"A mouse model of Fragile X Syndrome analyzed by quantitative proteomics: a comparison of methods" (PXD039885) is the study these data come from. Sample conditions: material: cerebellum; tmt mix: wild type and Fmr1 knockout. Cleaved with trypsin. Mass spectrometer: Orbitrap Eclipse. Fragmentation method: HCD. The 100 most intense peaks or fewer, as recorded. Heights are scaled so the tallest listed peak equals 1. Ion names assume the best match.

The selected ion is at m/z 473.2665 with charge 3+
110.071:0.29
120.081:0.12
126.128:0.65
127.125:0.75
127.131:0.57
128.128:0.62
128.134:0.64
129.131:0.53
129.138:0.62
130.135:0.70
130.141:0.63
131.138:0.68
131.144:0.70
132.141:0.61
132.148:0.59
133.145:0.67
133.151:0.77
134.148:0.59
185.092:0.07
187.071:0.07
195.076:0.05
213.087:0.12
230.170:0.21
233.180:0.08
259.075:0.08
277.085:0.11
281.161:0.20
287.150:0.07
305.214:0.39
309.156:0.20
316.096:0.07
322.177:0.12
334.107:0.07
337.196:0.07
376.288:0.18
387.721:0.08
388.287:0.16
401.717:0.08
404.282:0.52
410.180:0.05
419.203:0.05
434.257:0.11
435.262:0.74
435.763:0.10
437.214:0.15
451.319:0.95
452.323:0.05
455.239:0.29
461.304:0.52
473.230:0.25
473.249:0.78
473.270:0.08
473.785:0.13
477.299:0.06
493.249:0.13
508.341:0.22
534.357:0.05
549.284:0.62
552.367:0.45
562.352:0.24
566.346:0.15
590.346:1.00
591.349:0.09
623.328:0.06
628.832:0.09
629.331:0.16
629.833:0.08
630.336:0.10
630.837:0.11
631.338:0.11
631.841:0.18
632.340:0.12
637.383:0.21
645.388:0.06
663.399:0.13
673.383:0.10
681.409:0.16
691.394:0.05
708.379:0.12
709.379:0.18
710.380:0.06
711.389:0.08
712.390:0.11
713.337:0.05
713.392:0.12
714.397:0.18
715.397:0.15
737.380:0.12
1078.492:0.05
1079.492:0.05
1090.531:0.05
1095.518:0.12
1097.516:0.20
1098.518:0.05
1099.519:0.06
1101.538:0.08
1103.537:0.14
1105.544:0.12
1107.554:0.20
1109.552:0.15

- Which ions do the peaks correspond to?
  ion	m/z
y1	451.32
y2	552.37
y3	681.41
b1	404.28
b2	461.30
b3	590.35
b4	737.38
y2-H2O	534.36
y3-H2O	663.40
b4-CH4SO	673.38
a1	376.29
a3	562.35
prec+++	473.27
int GEM(+15.99)-H2O	316.10
int GEM(+15.99)	334.11
cleaved tag	305.21
reporter	126.13
reporter	127.13
reporter	127.13
reporter	128.13
reporter	128.13
reporter	129.13
reporter	129.14
reporter	130.14
reporter	130.14
reporter	131.14
reporter	131.14
reporter	132.14
reporter	132.15
reporter	133.15
reporter	133.15
reporter	134.15
y1 isotope	452.32
b3 isotope	591.35

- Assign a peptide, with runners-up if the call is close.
  (+304.21)-VGEM(+15.99)ETK(+304.21), probability 0.99

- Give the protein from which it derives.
  KH domain-containing RNA-binding protein QKI (Qki, Q9QYS9), residues 2 to 8.

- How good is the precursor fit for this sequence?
  Calculated m/z 473.2666 implies an error of -0.2 ppm.